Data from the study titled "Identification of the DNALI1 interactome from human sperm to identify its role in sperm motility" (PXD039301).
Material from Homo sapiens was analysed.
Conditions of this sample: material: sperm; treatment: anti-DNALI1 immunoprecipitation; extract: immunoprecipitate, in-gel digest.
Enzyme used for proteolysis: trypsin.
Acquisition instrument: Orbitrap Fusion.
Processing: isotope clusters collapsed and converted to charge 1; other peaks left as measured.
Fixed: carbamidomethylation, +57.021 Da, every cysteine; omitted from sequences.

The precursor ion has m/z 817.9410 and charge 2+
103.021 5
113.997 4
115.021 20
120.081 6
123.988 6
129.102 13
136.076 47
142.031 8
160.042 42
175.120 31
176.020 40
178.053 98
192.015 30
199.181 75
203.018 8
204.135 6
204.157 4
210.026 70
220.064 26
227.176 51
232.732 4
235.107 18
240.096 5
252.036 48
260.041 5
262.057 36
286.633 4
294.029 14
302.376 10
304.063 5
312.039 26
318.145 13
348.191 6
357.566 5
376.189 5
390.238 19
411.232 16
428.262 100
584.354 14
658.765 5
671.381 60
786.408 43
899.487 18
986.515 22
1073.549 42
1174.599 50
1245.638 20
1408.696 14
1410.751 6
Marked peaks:
m/z 175.120: y1 +R
m/z 428.262: y3 +PK[Formyl]
m/z 584.354: y5 +GV
m/z 671.381: y6 +S
m/z 786.408: y7 +D
m/z 899.487: y8 +L
m/z 986.515: y9 +S
m/z 1073.549: y10 +S
m/z 1174.599: y11 +T
m/z 1245.638: y12 +A
m/z 1408.696: y13 +Y
m/z 227.176: b2 +LI
m/z 390.238: b3 +Y
m/z 411.232: y3-NH3
m/z 199.181: a2
m/z 235.107: internal YA
m/z 348.191: internal IYA
m/z 136.076: immonium Y
Ranking:
  LIYATSSLDSGVPK[Formyl]R (prob. 90%)
Calculated monoisotopic mass: 1633.8675 Da
Matched intensity: 53%
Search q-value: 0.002
Measured neutral mass: 1633.867 Da